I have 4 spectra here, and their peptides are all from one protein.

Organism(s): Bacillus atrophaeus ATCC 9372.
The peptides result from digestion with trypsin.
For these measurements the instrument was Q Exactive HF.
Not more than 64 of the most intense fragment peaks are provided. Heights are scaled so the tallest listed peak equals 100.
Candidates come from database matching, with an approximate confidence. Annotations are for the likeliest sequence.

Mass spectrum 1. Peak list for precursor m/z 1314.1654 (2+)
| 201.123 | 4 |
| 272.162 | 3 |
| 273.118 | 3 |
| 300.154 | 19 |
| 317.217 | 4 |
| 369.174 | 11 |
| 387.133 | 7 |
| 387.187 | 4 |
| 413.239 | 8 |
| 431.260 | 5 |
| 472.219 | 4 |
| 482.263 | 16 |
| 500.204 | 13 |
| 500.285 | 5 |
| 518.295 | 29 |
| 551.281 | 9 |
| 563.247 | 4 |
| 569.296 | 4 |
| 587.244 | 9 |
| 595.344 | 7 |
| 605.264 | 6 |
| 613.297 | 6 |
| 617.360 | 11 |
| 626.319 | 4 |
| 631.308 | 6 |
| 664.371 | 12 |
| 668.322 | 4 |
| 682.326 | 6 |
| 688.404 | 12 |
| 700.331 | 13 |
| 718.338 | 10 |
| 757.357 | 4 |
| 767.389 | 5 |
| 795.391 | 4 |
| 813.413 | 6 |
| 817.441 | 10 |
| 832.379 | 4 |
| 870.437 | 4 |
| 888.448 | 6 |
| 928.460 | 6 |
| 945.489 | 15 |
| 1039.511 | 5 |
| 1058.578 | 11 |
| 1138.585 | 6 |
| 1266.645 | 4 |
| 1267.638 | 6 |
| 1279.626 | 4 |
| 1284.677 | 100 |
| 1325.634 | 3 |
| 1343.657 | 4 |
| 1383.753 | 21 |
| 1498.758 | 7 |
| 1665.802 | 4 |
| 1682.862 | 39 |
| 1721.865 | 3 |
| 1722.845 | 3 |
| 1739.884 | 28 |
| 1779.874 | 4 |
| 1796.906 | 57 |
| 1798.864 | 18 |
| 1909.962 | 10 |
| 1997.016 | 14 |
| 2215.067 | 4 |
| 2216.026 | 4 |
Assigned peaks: 201.123 internal IS; 272.162 a3; 273.118 internal SNA; 300.154 b3; 317.217 y3; 387.187 internal EAVS; 413.239 b4; 431.260 y4; 482.263 b5-H2O; 500.285 y5-H2O; 518.295 y5; 613.297 b6-H2O; 617.360 y6; 631.308 b6; 668.322 internal PELQEA; 688.404 y7; 700.331 b7-H2O; 718.338 b7; 813.413 b8-H2O; 817.441 y8; 870.437 y17++; 888.448 b9; 928.460 y9-NH3; 945.489 b10; 1058.578 y10; 1266.645 y12-H2O; 1267.638 y12-NH3; 1284.677 y12; 1325.634 b14-H2O; 1343.657 b14; 1383.753 y13; 1498.758 y14; 1665.802 y16-NH3; 1682.862 b17; 1721.865 y17-H2O; 1722.845 y17-NH3; 1739.884 y17; 1779.874 y18-NH3; 1796.906 y18; 1909.962 y19; 1997.016 y20; 2215.067 y22
Best candidate: ADIISMSLGGPSDVPELQEAVSNAVK
Confidence: 0.99

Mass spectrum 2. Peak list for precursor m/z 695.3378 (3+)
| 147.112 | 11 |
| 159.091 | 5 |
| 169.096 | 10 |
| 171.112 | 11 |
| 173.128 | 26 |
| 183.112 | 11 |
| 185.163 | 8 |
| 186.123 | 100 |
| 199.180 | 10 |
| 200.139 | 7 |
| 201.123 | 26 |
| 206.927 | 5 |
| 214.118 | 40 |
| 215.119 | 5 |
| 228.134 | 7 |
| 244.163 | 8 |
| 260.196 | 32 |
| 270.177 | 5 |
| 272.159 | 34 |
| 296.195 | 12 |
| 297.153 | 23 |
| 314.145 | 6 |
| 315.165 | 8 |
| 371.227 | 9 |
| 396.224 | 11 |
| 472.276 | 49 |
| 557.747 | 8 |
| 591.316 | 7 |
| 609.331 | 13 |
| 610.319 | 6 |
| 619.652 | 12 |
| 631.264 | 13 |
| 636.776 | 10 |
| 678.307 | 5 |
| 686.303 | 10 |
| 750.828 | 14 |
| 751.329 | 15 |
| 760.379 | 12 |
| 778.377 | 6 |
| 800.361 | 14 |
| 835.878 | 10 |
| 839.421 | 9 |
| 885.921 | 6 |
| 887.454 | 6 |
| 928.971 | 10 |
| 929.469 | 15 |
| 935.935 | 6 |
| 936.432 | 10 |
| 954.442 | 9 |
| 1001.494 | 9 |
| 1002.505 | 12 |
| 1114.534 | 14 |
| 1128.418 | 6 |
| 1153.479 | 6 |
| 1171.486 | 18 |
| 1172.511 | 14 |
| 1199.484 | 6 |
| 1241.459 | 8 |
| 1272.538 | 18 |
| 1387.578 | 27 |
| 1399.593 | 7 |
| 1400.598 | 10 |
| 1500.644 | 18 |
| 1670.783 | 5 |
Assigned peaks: 147.112 y1; 171.112 internal VA; 173.128 internal VT-CO; 183.112 internal VT-H2O; 186.123 a2; 201.123 internal VT; 214.118 b2; 215.119 b2 isotope; 260.196 y2; 272.159 internal TVA; 297.153 b3-H2O; 315.165 b3; 371.227 internal VTVA; 396.224 b4-H2O; 472.276 y4; 557.747 y9++; 591.316 y5-H2O; 609.331 y5; 636.776 y11++; 750.828 y13++; 751.329 y13++ isotope; 800.361 y14++; 835.878 y15++; 839.421 y7; 935.935 y17++; 936.432 y8-H2O; 954.442 y8; 1153.479 y10-H2O; 1171.486 y10; 1272.538 y11; 1387.578 y12; 1500.644 y13; 1670.783 y15
Best candidate: NVTVAVLDTGC(cam)DTEHPDLK
Confidence: 0.99

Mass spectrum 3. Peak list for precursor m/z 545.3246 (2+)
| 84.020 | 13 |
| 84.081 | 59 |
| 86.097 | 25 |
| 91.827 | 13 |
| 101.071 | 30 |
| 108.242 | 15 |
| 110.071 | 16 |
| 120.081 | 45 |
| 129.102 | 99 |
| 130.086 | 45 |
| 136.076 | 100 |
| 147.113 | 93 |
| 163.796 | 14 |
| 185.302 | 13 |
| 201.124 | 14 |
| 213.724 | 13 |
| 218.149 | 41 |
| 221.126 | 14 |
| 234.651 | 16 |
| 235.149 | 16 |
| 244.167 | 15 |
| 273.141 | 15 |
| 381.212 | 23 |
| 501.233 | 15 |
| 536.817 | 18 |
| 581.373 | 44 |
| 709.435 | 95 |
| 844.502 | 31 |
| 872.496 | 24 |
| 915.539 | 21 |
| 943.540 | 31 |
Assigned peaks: 84.081 immonium K-NH3; 86.097 immonium L/I; 101.071 immonium Q; 129.102 y1-H2O; 130.086 y1-NH3; 136.076 immonium Y; 147.113 y1; 201.124 y2-NH3; 218.149 y2; 234.651 b4++; 381.212 y3; 581.373 b5; 709.435 b6; 844.502 a7; 872.496 b7; 915.539 a8; 943.540 b8
Best candidate: RTLPLQYAK
Confidence: 0.99

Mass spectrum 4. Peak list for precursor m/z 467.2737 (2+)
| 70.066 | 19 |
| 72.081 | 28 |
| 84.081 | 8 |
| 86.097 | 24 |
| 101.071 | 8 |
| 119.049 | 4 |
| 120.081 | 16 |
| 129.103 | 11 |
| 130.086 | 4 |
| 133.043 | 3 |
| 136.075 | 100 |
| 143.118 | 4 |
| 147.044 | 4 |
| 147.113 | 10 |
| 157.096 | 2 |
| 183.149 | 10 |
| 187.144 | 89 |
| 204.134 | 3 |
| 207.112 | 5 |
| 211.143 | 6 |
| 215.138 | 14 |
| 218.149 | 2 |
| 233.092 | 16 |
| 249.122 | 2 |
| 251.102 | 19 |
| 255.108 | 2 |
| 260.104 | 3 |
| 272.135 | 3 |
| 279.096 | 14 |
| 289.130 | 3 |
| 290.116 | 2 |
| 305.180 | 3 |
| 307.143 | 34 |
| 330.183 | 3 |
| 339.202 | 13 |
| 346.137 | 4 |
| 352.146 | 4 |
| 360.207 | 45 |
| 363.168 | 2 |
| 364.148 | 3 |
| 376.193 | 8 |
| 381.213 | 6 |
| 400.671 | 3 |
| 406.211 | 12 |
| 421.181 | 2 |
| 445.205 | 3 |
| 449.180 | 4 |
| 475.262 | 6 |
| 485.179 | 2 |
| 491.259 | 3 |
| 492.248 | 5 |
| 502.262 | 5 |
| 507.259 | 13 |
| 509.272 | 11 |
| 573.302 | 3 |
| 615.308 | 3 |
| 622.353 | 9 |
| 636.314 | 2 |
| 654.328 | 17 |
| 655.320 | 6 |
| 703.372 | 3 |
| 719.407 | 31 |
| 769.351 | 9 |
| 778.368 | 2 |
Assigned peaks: 70.066 immonium P; 84.081 immonium K-NH3; 86.097 immonium L/I; 101.071 immonium Q; 129.103 y1-H2O; 130.086 y1-NH3; 136.075 immonium Y; 147.113 y1; 183.149 internal LP-CO; 187.144 a2; 211.143 internal LP; 215.138 b2; 218.149 y2; 339.202 internal PLQ; 360.207 y6++; 363.168 internal QYA; 381.213 y3; 491.259 y4-H2O; 492.248 y4-NH3; 502.262 internal PLQY; 509.272 y4; 573.302 internal PLQYA; 622.353 y5; 719.407 y6
Best candidate: TLPLQYAK
Confidence: 0.99
Probable co-eluting peptide: YDFTVC(cam)K (2+, m/z 466.71): 279.096 b2; 307.143 y2; 406.211 y3; 507.259 y4; 654.328 y5; 769.351 y6

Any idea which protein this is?
Intracellular serine protease (BATR1942_04315, A0ABM5LVQ0).

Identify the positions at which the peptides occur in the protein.
NVTVAVLDTGCDTEHPDLK (43-61), ADIISMSLGGPSDVPELQEAVSNAVK (143-168), RTLPLQYAK (283-291), TLPLQYAK (284-291).

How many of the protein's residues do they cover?
Coverage by residue: 54 of 319 (17%).